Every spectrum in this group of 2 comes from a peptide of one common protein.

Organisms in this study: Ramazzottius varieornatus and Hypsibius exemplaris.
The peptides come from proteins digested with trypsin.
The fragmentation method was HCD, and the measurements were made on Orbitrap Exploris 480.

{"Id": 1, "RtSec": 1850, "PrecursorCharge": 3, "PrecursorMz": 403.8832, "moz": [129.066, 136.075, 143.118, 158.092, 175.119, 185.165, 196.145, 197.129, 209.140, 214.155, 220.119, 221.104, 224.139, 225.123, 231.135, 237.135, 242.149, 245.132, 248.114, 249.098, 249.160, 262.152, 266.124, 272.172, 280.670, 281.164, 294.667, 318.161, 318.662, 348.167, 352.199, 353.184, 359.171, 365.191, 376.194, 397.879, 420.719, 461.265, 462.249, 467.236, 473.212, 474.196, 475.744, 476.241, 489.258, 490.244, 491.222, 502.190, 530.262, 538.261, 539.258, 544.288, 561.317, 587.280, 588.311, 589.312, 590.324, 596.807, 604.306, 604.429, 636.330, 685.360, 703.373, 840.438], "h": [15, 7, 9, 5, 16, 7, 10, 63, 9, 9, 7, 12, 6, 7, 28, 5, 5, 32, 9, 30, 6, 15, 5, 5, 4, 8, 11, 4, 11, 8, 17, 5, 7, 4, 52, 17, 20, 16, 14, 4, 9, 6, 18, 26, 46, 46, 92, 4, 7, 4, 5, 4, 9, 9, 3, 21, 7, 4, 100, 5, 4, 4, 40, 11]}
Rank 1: QIQHVLDNSR, near certain
Fragment annotation:
175.119,y1
262.152,y2
376.194,y3
491.222,y4
604.306,y5
703.373,y6
840.438,y7
420.719,y7++
242.149,b2
158.092,y1-NH3
359.171,y3-NH3
473.212,y4-H2O
474.196,y4-NH3
587.280,y5-NH3
685.360,y6-H2O
475.744,y8-H2O++
476.241,y8-NH3++
224.139,b2-H2O
225.123,b2-NH3
352.199,b3-H2O
353.184,b3-NH3
489.258,b4-H2O
490.244,b4-NH3
245.132,b4-H2O++
589.312,b5-NH3
294.667,b5-H2O++
214.155,a2
397.879,prec-H2O+++
209.140,internal HV-CO
237.135,internal HV
266.124,internal QH

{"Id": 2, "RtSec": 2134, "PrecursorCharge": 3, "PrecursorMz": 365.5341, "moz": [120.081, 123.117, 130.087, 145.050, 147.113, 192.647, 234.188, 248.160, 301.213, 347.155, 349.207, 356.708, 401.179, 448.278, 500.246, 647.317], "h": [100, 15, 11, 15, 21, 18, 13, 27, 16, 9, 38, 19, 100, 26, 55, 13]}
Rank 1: REDVFVTTK, near certain
Fragment annotation:
147.113,y1
248.160,y2
349.207,y3
448.278,y4
401.179,b3
500.246,b4
647.317,b5
130.087,y1-NH3
120.081,imm. F

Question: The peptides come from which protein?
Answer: Alcohol dehydrogenase [NADP(+)] (BV898_05127, A0A1W0X0R8, Hypsibius exemplaris).

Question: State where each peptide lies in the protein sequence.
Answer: REDVFVTTK (177-185), QIQHVLDNSR (275-284).

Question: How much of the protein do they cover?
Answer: Coverage by residue: 19 of 423 (4%).